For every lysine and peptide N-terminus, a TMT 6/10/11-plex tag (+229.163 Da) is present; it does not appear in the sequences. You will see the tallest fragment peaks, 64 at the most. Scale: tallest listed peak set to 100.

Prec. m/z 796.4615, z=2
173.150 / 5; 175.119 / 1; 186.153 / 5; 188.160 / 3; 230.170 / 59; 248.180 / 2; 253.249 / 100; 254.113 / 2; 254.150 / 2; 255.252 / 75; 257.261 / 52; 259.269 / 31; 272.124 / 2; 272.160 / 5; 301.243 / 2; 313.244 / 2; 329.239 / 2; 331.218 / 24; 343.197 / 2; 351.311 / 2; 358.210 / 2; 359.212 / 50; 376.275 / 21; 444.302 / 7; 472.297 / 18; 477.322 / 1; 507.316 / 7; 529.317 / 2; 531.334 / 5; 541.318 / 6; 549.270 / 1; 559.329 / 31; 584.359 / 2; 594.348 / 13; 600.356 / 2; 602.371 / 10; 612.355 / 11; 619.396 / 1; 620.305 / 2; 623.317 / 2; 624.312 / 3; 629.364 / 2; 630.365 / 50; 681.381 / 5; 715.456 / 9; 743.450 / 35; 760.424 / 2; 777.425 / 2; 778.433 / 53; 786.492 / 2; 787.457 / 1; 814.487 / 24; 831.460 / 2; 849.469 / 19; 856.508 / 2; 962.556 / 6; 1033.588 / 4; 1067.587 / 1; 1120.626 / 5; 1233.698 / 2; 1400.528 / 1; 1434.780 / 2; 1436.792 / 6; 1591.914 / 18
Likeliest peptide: EISALAPSSMK [0.99]
PTMs: only the fixed ones
Matched intensity: 62%
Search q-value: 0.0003
Ions assigned: 230.170 is whole tag | 254.113 is int(PSS-H2O) | 254.150 is int(ISA-H2O) | 272.124 is int(PSS) | 272.160 is int(ISA) | 331.218 is a1 | 343.197 is int(SALA) | 359.212 is b1 | 376.275 is y1 | 444.302 is a2 | 472.297 is b2 | 507.316 is y2 | 531.334 is a3 | 541.318 is b3-H2O | 559.329 is b3 | 594.348 is y3 | 602.371 is a4 | 612.355 is b4-H2O | 630.365 is b4 | 681.381 is y4 | 715.456 is a5 | 743.450 is b5 | 760.424 is y5-H2O | 778.433 is y5 | 786.492 is a6 | 787.457 is precursor-H2O 2+ | 814.487 is b6 | 831.460 is y6-H2O | 849.469 is y6 | 962.556 is y7 | 1033.588 is y8 | 1067.587 is b9-H2O | 1120.626 is y9 | 1233.698 is y10 | 1591.914 is precursor

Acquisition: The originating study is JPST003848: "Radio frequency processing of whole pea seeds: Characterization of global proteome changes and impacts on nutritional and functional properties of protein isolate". The sample is from Lathyrus oleraceus subsp. oleraceus. Peptides were generated by digestion with trypsin. The data come from Q Exactive.